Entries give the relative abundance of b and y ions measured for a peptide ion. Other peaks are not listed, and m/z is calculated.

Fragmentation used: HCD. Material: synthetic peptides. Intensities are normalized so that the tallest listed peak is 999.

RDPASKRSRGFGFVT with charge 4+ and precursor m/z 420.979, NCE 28
120.066 311 y(1)
219.134 10 y(2)
272.135 90 b(2)
369.188 3 b(3)
371.207 3 b(10)+++
392.211 2 y(7)++
406.230 7 b(7)++
439.237 91 b(12)+++
470.593 6 y(13)+++
488.260 999 b(13)+++
521.283 864 b(14)+++
527.797 2 b(9)++
621.341 4 y(11)++
655.352 2 b(6)
658.353 6 b(12)++
731.887 65 b(13)++

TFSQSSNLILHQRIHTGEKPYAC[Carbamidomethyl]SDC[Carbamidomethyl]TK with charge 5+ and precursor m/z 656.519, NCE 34
147.113 346 y(1)
248.160 224 y(2)
249.123 999 b(2)
336.155 73 b(3)
408.191 424 y(3)
523.218 98 y(4)
551.221 403 y(9)++
610.250 216 y(5)
615.268 114 y(10)++
684.319 89 y(17)+++
730.006 321 y(18)+++
767.700 338 y(19)+++
770.281 340 y(6)
805.395 257 y(20)+++
841.318 400 y(7)
843.090 134 y(21)+++
910.115 112 y(23)+++
939.125 291 y(24)+++
1094.505 108 y(18)++
1101.434 665 y(9)
1151.047 77 y(19)++

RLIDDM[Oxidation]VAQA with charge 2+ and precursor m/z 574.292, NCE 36
218.114 138 y(2)
380.687 226 b(6)++
383.277 335 b(3)
498.303 248 b(4)
613.330 793 b(5)
760.366 999 b(6)
859.434 326 b(7)
930.471 222 b(8)

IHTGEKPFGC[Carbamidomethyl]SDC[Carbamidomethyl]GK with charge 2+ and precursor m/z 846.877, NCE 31
147.113 53 y(1)
204.134 139 y(2)
251.150 999 b(2)
352.198 286 b(3)
364.165 422 y(3)
409.219 46 b(4)
479.192 76 y(4)
538.262 222 b(5)
566.224 126 y(5)
666.357 230 b(6)
671.282 29 y(12)++
721.806 422 y(13)++
726.255 86 y(6)
745.314 41 b(13)++
773.824 94 b(14)++
783.276 213 y(7)
790.335 616 y(14)++
910.478 41 b(8)
930.344 87 y(8)
1027.397 997 y(9)
1155.492 209 y(10)
1284.535 55 y(11)
1329.589 141 b(12)
1341.556 364 y(12)
1442.604 692 y(13)

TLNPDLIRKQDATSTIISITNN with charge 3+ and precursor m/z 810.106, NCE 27
133.061 999 y(1)
215.139 524 b(2)
247.104 504 y(2)
329.182 176 b(3)
348.151 607 y(3)
548.267 115 y(5)
654.346 90 b(6)
777.418 196 b(14)++
827.942 174 b(15)++
884.484 449 b(16)++
923.531 115 b(8)
941.026 583 b(17)++
984.542 587 b(18)++
1041.084 262 b(19)++
1050.568 165 y(19)++
1091.608 233 b(20)++
1107.590 279 y(20)++
1148.629 197 b(21)++

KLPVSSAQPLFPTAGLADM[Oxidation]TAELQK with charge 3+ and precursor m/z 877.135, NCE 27
147.113 172 y(1)
242.186 70 b(2)
259.153 8 y(4)++
275.171 134 y(2)
339.239 16 b(3)
342.208 17 b(7)++
388.255 202 y(3)
406.237 89 b(8)++
418.713 12 y(7)++
438.307 51 b(4)
454.764 265 b(9)++
476.226 14 y(8)++
511.306 162 b(10)++
517.298 207 y(4)
525.340 22 b(5)
568.287 43 y(10)++
584.840 178 b(11)++
588.335 109 y(5)
596.798 32 y(11)++
612.372 21 b(6)
632.316 52 y(12)++
633.366 35 b(12)++
682.840 16 y(13)++
683.890 39 b(13)++
689.383 106 y(6)
719.409 46 b(14)++
731.366 999 y(14)++
747.919 122 b(15)++
804.461 66 b(16)++
804.901 232 y(15)++
811.467 558 b(8)
836.418 118 y(7)
839.980 31 b(17)++
897.493 13 b(18)++
908.520 13 b(9)
909.969 77 y(17)++
951.445 311 y(8)
971.011 12 b(19)++
973.998 6 y(18)++
1021.604 374 b(10)
1022.482 344 y(9)
1057.054 9 b(21)++
1121.575 16 b(22)++
1135.566 85 y(10)
1168.672 759 b(11)
1178.117 5 b(23)++
1192.588 351 y(11)
1194.609 55 y(23)++
1242.146 11 b(24)++
1263.625 87 y(12)
1364.673 57 y(13)
1366.773 29 b(13)
1437.810 29 b(14)
1461.725 338 y(14)
1494.832 34 b(15)
1607.916 17 b(16)
1608.794 39 y(15)
1678.953 4 b(17)

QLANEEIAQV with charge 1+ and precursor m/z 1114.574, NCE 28
242.150 182 b(2)
313.187 286 b(3)
427.230 187 b(4)
556.273 373 b(5)
685.315 999 b(6)
798.399 708 b(7)
869.436 474 b(8)
997.495 323 b(9)

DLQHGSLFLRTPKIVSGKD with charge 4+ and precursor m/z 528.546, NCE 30
134.045 211 y(1)
229.118 234 b(2)
253.134 99 y(5)++
262.140 126 y(2)
309.676 133 y(6)++
319.161 203 y(3)
319.648 20 b(6)++
357.177 69 b(3)
376.190 18 b(7)++
406.193 999 y(4)
422.250 11 y(8)++
423.563 8 b(11)+++
449.725 28 b(8)++
454.270 65 y(12)+++
472.774 9 y(9)++
491.964 34 y(13)+++
494.236 111 b(4)
498.612 17 b(13)+++
505.262 858 y(5)
506.267 193 b(9)++
520.975 28 y(14)+++
536.307 279 b(14)+++
539.982 269 y(15)+++
550.825 31 y(10)++
551.257 30 b(5)
569.330 224 b(15)+++
585.669 802 y(16)+++
607.367 115 y(11)++
617.348 95 b(17)+++
618.346 195 y(6)
628.355 130 y(17)+++
634.841 91 b(11)++
638.289 114 b(6)
660.046 123 b(18)+++
666.049 36 y(18)+++
680.901 119 y(12)++
683.367 25 b(12)++
737.443 28 y(13)++
747.415 657 b(13)++
751.373 102 b(7)
780.959 20 y(14)++
803.957 68 b(14)++
809.470 75 y(15)++
898.442 31 b(8)
925.518 11 b(17)++
1011.526 12 b(9)
1268.675 20 b(11)

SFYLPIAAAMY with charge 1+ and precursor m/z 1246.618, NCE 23
235.108 12 b(2)
313.122 7 y(2)
384.159 4 y(3)
398.171 199 b(3)
455.196 7 y(4)
511.255 196 b(4)
526.233 35 y(5)
608.308 132 b(5)
639.317 2 y(6)
721.392 191 b(6)
736.370 999 y(7)
792.429 292 b(7)
849.454 128 y(8)
863.466 393 b(8)
934.503 724 b(9)
1012.517 23 y(9)
1065.544 336 b(10)

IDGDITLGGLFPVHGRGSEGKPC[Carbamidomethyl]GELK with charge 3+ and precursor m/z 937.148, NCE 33
147.113 156 y(1)
229.118 415 b(2)
260.197 171 y(2)
286.140 227 b(3)
401.167 999 b(4)
446.261 139 y(4)
514.251 75 b(5)
615.298 178 b(6)
703.344 814 y(6)
756.373 144 y(14)++
854.433 761 y(16)++
888.461 103 y(8)
927.968 293 y(17)++
1013.020 183 y(19)++
1041.531 782 y(20)++
1098.073 274 y(21)++
1148.597 367 y(22)++
1511.738 127 y(14)

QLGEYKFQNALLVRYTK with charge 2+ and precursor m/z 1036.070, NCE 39
147.113 196 y(1)
242.150 248 b(2)
248.160 92 y(2)
299.171 206 b(3)
428.214 93 b(4)
567.325 209 y(4)
666.393 124 y(5)
779.477 196 y(6)
892.561 203 y(7)
963.599 326 y(8)
1077.641 547 y(9)
1205.700 496 y(10)
1352.769 999 y(11)
1480.863 272 y(12)

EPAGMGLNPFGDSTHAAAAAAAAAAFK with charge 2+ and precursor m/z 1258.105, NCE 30
147.113 247 y(1)
294.181 559 y(2)
365.218 603 y(3)
436.255 645 y(4)
486.202 166 b(5)
507.293 649 y(5)
578.330 599 y(6)
649.367 603 y(7)
656.307 577 b(7)
720.404 550 y(8)
770.350 815 b(8)
791.441 551 y(9)
862.478 623 y(10)
873.434 999 y(19)++
930.455 401 y(20)++
933.515 633 y(11)
933.926 219 b(20)++
1004.552 641 y(12)
1015.508 484 y(22)++
1109.539 230 y(24)++
1145.058 194 y(25)++
1193.584 249 y(26)++
1329.691 520 y(15)
1501.739 203 y(17)
1745.861 933 y(19)